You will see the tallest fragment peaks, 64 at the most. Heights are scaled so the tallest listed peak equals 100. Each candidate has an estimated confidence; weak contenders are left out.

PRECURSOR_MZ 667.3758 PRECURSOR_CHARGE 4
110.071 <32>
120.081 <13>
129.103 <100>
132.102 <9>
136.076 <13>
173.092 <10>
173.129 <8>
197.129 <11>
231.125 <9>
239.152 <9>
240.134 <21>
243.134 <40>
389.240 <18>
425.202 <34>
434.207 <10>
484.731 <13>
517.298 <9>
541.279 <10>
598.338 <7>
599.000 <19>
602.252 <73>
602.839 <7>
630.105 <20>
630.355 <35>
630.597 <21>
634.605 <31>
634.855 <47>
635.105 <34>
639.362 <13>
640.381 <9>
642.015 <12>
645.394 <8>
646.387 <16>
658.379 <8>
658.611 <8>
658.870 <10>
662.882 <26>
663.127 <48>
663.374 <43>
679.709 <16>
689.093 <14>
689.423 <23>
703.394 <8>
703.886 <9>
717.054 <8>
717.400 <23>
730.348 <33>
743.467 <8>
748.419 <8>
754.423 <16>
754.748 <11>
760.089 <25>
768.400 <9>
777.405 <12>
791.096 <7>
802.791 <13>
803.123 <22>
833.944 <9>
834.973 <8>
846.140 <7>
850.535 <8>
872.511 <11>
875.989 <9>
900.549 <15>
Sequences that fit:
1) SGREGDKHTLSKKELKELIQKEL	99%
PTMs: none
Molecular formula: C115H200N34O38
Theoretical neutral mass: 2665.4763 Da
Mass error: -0.8 ppm
Matched intensity: 49%
Bonds covered: 13 of 22
Protein match: Protein S100-A6 (S100A6, P06703)
Location: 20-42
Species: Homo sapiens
Neutral mass: 2665.474 Da
Stretches of unproven order: S1-D6, L10-E14
What each peak is:
| m/z | ion |
|---|---|
| 110.071 | immonium H |
| 132.102 | y1 |
| 243.134 | y2-H2O |
| 389.240 | y3 |
| 425.202 | b8-H2O++ |
| 434.207 | b8++ |
| 484.731 | b9++ |
| 517.298 | y4 |
| 599.000 | b16+++ |
| 602.252 | b6 |
| 642.015 | b17+++ |
| 646.387 | y16+++ |
| 663.127 | prec-NH3++++ |
| 663.374 | prec-NH3++++ iso1 |
| 679.709 | b18+++ |
| 703.886 | b13-H2O++ |
| 717.400 | b19+++ |
| 730.348 | b7 |
| 743.467 | y6 |
| 760.089 | b20+++ |
| 768.400 | b14-H2O++ |
| 777.405 | b14++ |
| 802.791 | b21+++ |
| 803.123 | b21+++ iso1 |
| 833.944 | b15++ |
| 872.511 | y7 |
| 900.549 | y15++ |

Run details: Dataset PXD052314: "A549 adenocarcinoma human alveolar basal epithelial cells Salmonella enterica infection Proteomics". Organisms in this study: Escherichia coli and Homo sapiens. The sample: strain: A549; material: cells. Protease treatment was omitted before the peptides were measured. Fragmentation: HCD; instrument: Orbitrap Exploris 480.